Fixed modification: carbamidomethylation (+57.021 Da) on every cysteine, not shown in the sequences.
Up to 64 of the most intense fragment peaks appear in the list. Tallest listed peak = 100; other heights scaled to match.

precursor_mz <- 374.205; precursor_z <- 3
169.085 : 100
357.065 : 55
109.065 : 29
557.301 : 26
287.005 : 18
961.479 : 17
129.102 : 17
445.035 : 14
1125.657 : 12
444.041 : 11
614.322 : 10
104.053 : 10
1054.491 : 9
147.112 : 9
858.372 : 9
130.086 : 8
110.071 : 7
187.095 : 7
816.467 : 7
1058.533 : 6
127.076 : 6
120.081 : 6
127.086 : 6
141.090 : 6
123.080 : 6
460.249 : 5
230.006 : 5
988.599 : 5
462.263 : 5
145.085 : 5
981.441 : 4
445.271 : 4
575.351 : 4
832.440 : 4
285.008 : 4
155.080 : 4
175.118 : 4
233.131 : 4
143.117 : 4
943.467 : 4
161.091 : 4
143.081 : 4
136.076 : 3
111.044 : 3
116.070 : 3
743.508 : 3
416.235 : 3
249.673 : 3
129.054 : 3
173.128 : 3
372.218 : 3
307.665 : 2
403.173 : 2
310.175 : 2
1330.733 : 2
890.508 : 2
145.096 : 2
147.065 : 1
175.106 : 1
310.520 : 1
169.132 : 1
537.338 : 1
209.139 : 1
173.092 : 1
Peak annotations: imm(H) at 110.07, y1-H2O at 129.10, y1-NH3 at 130.09, imm(Y) at 136.08, y1 at 147.11, a2 at 161.09, y2 at 310.18, y7++ at 416.24
Proposed sequence: STTTGHLIYK
Confidence: 0.90
Molecular formula: C50H81N13O16
Share of listed intensity explained: 10%
Cleavages seen: 3 of 9
Observed mass: 1119.593 Da

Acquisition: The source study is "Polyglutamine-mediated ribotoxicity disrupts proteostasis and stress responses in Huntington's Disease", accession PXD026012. The study covers Homo sapiens and Mus musculus. Sample conditions: method: HCD, Orbitrap MS/MS peak list (MaxQuant). Protein cleavage by trypsin. Fragment m/z values are singly charged equivalents where a charge could be assigned, and as recorded otherwise.